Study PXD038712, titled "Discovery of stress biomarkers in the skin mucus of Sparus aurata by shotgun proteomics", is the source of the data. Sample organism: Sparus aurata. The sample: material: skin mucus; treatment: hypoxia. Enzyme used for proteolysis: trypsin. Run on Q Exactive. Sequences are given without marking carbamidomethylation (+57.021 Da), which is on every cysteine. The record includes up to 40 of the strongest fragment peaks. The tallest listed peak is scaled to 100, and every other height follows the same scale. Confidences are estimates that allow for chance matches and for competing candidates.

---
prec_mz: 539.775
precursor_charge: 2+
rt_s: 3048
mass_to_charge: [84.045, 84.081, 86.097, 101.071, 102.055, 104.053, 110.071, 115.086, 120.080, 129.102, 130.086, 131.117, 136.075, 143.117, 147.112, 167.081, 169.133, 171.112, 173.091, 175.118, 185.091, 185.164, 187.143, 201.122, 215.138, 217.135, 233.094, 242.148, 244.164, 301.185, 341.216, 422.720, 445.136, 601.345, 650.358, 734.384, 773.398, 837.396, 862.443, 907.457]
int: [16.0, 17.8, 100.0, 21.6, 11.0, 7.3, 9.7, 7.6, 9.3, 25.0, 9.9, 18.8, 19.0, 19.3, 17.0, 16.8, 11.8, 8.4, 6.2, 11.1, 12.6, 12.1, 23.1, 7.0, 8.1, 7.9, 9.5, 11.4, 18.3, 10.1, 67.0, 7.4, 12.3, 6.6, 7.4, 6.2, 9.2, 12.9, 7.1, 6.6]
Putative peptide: LQSEIDM(ox)VK (confidence 0.90)
Formula: C45H79N11O17S | Calculated mass: 1077.5376 Da | Cleavages seen: 2 of 8 | Protein: Keratin, type II cytoskeletal 8-like (LOC115583920, A0A671XHD7) | Residues whose order the peaks leave open: L1-Q2, S3-V8
Fragment annotation:
  147.112 y1
  837.396 y7
  242.148 b2
  129.102 y1-18
  130.086 y1-17
  301.185 a3
  84.045 immonium E-18
  84.081 immonium K-17
  86.097 immonium L/I
  101.071 immonium Q
  102.055 immonium E
  104.053 immonium M